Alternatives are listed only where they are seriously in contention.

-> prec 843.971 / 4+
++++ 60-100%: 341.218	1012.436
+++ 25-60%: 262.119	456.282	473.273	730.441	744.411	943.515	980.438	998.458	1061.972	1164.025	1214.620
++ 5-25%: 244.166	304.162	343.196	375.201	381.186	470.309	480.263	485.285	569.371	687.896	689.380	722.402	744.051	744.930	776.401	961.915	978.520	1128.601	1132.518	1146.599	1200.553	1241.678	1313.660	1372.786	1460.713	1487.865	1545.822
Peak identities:
| m/z | ion |
|---|---|
| 244.166 | y_2 +PK |
| 341.218 | y_3 +P |
| 722.402 | y_6 +HML |
| 978.520 | y_8 +QQ |
| 1372.786 | y_12 |
| 943.515 | y_17^2 |
| 343.196 | b_3 +VDK |
| 456.282 | b_4 +I |
| 569.371 | b_5 +I |
| 687.896 | b_12^2 |
| 1487.865 | b_13 +I |
| 381.186 | int(KDH) |
Proposed peptide: VDKIITPLNKDHIPITDSPVVVQQHMLPPK
Estimated confidence: 90%
Also possible: nothing close
Modifications: none | Theoretical neutral mass: 3371.8639 Da | Intensity explained: 31% | Cleavages seen: 10 of 29 | From protein: Nuclear pore complex protein Nup155 (Nup155, Q99P88) | Location: 469-498 | Species: Mus musculus | Neutral mass: 3371.855 Da

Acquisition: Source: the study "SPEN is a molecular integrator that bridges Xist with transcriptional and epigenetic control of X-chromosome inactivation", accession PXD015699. The sample is from Mus musculus. Sample details: material: nuclear extract; extract: GFP-trap immunoprecipitate. The digesting enzyme was trypsin. The spectra come from Q Exactive HF-X, and fragmentation was by HCD.